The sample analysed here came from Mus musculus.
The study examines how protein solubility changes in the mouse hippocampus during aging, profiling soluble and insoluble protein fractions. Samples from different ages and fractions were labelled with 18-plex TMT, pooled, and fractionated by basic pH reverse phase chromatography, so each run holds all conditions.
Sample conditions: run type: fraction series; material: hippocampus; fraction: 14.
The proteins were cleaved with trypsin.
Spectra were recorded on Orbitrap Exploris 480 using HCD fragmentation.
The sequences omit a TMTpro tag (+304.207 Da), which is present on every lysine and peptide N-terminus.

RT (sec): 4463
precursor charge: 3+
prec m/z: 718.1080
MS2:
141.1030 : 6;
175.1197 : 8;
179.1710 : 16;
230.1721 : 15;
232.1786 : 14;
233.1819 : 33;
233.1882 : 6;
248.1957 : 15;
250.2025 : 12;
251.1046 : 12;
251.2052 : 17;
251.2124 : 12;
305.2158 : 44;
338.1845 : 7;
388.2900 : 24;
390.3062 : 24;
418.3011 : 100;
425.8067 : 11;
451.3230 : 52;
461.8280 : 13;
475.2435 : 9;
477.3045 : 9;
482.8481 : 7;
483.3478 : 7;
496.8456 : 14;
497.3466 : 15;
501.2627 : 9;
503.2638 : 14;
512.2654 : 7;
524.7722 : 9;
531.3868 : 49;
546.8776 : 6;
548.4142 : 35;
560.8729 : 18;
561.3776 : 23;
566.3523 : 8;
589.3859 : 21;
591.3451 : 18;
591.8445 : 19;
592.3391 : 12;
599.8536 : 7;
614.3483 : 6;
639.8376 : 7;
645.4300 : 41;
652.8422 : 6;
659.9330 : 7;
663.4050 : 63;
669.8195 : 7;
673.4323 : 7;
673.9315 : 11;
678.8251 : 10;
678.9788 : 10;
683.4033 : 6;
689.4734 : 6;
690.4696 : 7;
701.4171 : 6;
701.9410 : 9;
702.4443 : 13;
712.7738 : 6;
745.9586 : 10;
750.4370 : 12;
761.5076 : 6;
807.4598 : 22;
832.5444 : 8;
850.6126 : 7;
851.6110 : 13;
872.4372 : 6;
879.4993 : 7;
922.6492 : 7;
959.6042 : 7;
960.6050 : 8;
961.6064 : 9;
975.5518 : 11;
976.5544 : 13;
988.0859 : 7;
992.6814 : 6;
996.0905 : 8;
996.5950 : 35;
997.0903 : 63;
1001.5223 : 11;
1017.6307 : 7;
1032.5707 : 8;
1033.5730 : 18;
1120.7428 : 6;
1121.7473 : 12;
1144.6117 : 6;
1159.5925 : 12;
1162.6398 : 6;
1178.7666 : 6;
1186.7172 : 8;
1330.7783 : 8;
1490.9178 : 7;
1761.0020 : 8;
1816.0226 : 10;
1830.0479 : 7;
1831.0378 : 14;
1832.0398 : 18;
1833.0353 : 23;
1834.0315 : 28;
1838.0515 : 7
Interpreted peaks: cleaved tag (305.2158), a1 (390.3062), b1 (418.3011), b2(2+) (425.8067), y1 (451.3230), b4(2+) (496.8456), b4(2+) iso1 (497.3466), b5(2+) (560.8729), b5(2+) iso1 (561.3776), y2 (566.3523), b6(2+) (589.3859), y3 (663.4050), b8(2+) (673.4323), b8(2+) iso1 (673.9315), b9(2+) (701.9410), b9(2+) iso1 (702.4443), y4 (750.4370), y5 (807.4598), b2 (850.6126), y7 (975.5518), y7 iso1 (976.5544), b4 (992.6814), y8 (1032.5707), b5 (1120.7428)
Leading candidate: LKAAQGPAGSPDK, probability 0.99
Modifications: only the fixed ones; Calculated mass: 2151.2833 Da; Precursor mass error: +8.7 ppm; Share of listed intensity explained: 35%; Bond coverage: 10 of 12; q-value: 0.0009; Neutral mass: 2151.302 Da; Order taken from the database: P7-A8